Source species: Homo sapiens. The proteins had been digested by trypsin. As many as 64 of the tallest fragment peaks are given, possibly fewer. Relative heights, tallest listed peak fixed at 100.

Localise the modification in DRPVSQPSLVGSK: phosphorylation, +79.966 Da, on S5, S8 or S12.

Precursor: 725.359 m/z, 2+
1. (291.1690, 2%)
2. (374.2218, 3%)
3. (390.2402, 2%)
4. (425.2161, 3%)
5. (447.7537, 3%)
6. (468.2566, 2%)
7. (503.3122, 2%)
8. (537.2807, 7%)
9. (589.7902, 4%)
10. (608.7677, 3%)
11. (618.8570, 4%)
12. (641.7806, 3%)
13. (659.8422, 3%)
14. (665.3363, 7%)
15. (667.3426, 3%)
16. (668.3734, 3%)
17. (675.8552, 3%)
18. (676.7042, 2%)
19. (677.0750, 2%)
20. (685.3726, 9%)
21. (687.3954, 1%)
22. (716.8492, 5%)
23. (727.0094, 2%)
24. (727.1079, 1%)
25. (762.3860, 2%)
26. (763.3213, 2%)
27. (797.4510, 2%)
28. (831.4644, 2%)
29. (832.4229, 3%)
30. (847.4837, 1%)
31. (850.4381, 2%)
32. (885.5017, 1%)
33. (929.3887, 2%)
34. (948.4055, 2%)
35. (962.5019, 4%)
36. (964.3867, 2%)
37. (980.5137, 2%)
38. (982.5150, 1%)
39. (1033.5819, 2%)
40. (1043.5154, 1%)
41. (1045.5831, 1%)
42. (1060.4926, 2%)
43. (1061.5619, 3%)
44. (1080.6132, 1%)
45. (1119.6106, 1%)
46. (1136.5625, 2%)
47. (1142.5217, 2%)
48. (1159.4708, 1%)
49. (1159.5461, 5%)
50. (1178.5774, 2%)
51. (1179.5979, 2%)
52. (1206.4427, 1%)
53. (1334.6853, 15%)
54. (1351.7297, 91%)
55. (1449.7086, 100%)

The answer is S5, corresponding to DRPVS(ph)QPSLVGSK. When tested against y7 at 687.3954 and b6 at 763.3213, the placement at S5 holds and the placement at S8 does not. Localization to S5 is in line with y5 at 503.3122, b9 at 1060.4926 and b10 at 1159.5461; localization to S12 is not.

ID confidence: 0.99
Assigned peaks: 291.1690 -> y3, 390.2402 -> y4, 503.3122 -> y5, 687.3954 -> y7, 1178.5774 -> y11, 589.7902 -> y11²⁺, 1334.6853 -> y12, 468.2566 -> b4, 763.3213 -> b6, 1060.4926 -> b9, 1159.5461 -> b10, 797.4510 -> y8-H2O, 1080.6132 -> y11-H3PO4, 618.8570 -> y12-H3PO4²⁺, 537.2807 -> b5-H3PO4, 665.3363 -> b6-H3PO4, 762.3860 -> b7-H3PO4, 929.3887 -> b8-H2O, 425.2161 -> b8-H3PO4²⁺, 962.5019 -> b9-H3PO4, 1061.5619 -> b10-H3PO4, 1142.5217 -> b10-NH3, 716.8492 -> p-NH3²⁺, 1449.7086 -> p